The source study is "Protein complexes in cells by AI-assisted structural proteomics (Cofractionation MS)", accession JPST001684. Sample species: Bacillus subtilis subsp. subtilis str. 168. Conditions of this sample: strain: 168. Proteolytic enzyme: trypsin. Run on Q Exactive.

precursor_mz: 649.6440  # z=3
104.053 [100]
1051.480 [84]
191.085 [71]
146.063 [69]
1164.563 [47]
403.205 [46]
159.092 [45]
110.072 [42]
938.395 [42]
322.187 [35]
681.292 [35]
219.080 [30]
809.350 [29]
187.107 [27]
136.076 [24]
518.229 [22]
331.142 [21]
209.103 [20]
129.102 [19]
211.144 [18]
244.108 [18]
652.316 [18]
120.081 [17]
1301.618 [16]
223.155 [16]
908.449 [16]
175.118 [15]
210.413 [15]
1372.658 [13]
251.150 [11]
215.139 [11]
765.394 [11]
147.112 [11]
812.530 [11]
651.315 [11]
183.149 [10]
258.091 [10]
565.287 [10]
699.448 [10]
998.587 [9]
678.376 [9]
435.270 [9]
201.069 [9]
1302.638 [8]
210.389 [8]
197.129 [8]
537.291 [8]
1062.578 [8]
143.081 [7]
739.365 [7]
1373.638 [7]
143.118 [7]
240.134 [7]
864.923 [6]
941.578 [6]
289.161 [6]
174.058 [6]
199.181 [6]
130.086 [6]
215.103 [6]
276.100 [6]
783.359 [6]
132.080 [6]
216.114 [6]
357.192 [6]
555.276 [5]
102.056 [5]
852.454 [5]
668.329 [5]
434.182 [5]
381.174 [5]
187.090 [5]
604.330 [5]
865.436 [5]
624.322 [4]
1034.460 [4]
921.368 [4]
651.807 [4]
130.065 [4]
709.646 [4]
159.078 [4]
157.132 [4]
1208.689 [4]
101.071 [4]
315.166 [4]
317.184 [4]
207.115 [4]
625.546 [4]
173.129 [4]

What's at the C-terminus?
It is arginine (R).

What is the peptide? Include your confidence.
MSGWLAHILEQYDNNR
Probability correct: 99%

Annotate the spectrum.
101.071  Imm-Q
102.056  Imm-E
104.053  Imm-M
110.072  Imm-H
136.076  Imm-Y
159.092  Imm-W
175.118  y1+
191.085  a2+
201.069  b2-H2O+
209.103  int(AH)
216.114  int(GW-CO)
219.080  b2+
223.155  int(HI-CO)
244.108  int(GW)
251.150  int(HI)
258.091  b3-H2O+
276.100  b3+
289.161  y2+
322.187  int(LAH)
331.142  int(SGW)
357.192  int(GWL)
403.205  y3+
435.270  int(LAHI)
518.229  y4+
651.315  y10++
681.292  y5+
783.359  b7+
809.350  y6+
864.923  y14++
908.449  y15++
921.368  y7-NH3+
938.395  y7+
1034.460  y8-NH3+
1051.480  y8+
1164.563  y9+
1301.618  y10+
1372.658  y11+

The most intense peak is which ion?
The m/z 104.053 peak is Imm-M, meaning the immonium ion of methionine.